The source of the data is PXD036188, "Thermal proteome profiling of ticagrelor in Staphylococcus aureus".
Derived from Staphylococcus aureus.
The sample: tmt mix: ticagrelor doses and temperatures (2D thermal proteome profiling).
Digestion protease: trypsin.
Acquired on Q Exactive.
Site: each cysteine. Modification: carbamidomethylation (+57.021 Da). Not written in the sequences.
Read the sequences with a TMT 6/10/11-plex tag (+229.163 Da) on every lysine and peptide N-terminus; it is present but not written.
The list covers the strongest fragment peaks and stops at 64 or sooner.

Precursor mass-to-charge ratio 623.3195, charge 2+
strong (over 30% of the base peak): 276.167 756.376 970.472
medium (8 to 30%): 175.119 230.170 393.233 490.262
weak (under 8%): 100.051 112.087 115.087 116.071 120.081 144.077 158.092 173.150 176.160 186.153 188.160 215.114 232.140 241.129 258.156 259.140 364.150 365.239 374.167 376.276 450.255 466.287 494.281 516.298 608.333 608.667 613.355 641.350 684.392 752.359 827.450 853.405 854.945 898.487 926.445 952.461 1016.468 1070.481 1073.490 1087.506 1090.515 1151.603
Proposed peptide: YTFDVDTR [confident]
Elemental formula: C53[13C]4H85N12[15N]O18; Monoisotopic mass: 1244.6240 Da; Precursor mass error: +0.4 ppm; Intensity explained: 84%; Bond coverage: 6 of 7; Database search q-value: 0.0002; Organism: Staphylococcus aureus
Assigned peaks: 175.119 y1 | 276.167 y2 | 490.262 y4 | 752.359 y6 | 853.405 y7 | 393.233 b1 | 494.281 b2 | 641.350 b3 | 756.376 b4 | 970.472 b6 | 158.092 y1-NH3 | 258.156 y2-H2O | 259.140 y2-NH3 | 374.167 y3-NH3 | 952.461 b6-H2O | 365.239 a1 | 466.287 a2 | 613.355 a3 | 364.150 TFD internal | 112.087 imm(R-NH3) | 120.081 imm(F) | 230.170 tag ion